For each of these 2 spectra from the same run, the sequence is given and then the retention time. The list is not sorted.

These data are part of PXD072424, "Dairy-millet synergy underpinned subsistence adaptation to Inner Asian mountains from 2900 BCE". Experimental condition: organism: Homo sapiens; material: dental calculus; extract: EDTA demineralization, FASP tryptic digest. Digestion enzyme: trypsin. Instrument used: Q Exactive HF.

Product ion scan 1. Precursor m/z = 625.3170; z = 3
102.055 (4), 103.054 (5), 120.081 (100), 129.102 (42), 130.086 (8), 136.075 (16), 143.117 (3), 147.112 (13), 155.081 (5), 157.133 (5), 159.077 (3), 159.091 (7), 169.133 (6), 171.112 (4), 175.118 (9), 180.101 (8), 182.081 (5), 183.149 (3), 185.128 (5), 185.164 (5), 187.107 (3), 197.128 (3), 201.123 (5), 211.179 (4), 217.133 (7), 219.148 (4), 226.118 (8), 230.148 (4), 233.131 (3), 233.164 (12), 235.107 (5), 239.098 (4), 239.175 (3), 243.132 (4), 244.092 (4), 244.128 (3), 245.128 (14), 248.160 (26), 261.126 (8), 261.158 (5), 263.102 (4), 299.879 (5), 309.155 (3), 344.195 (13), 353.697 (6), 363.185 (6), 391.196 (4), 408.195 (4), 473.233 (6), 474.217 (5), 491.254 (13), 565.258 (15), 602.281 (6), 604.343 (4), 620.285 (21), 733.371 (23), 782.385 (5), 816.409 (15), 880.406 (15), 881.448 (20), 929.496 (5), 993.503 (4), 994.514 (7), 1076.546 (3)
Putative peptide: FN(+0.98)KPFVFLM(+15.99)IEQN(+0.98)TK (95%)
Peak identities:
120.081: imm. F
129.102: y1-H2O
248.160: y2
733.371: y6
620.285: y5
881.448: b7
816.409: y7-CH4SO
880.406: y7
245.128: internal PF
147.112: y1
344.195: internal PFV
233.164: internal FL-CO
261.126: internal LM(+15.99)
130.086: y1-NH3
217.133: internal PF-CO
473.233: y4-H2O
602.281: y5-H2O
363.185: y3
261.158: internal FL
474.217: y4-NH3
929.496: y8-CH4SO
235.107: a2
244.092: internal QN(+0.98)
604.343: internal PFVFL
102.055: imm. E
408.195: internal FLM(+15.99)
230.148: y2-H2O
243.132: internal IE
391.196: b3
263.102: b2
309.155: b5-H2O^2
233.131: internal LM(+15.99)-CO
244.128: internal N(+0.98)K
tR = 52.7 min

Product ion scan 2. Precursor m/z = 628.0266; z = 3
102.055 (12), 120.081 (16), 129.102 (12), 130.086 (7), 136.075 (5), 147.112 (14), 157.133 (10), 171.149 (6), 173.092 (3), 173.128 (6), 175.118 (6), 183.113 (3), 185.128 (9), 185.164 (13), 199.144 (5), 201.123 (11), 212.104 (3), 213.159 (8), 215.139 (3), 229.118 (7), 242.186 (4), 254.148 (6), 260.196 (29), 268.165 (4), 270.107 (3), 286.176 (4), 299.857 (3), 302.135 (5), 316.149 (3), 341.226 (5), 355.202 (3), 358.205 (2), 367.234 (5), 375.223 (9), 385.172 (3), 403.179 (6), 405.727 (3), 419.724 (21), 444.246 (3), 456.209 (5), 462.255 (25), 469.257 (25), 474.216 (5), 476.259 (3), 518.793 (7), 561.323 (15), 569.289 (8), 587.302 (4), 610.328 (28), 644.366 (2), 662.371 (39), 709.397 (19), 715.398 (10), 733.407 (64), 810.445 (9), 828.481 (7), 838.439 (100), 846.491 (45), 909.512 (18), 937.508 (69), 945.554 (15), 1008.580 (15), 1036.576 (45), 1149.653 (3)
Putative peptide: ALRPGN(+0.98)VEVVIATVSDLK (95%)
Peak identities:
838.439: b8
937.508: b9
733.407: y7
1036.576: b10
846.491: y8
662.371: y6
260.196: y2
610.328: b6
469.257: b9^2
462.255: y4
419.724: b8^2
709.397: b7
909.512: a9
561.323: y5
945.554: y9
1008.580: a10
147.112: y1
185.164: internal VI-CO
129.102: y1-H2O
102.055: imm. E
201.123: internal TV
715.398: y7-H2O
157.133: a2
810.445: a8
185.128: b2
375.223: y3
213.159: internal VI
229.118: internal VE
130.086: y1-NH3
828.481: y8-H2O
518.793: b10^2
173.128: internal TV-CO
403.179: internal TVSD
171.149: internal VV-CO
199.144: internal VV
341.226: b3
302.135: internal VSD
286.176: internal IAT
268.165: internal IAT-H2O
242.186: y2-H2O
173.092: internal AT
270.107: internal PGN(+0.98)
1149.653: b11
355.202: b7^2
183.113: internal TV-H2O
316.149: internal SDL
444.246: y4-H2O
644.366: y6-H2O
358.205: y7-H2O^2
tR = 57.1 min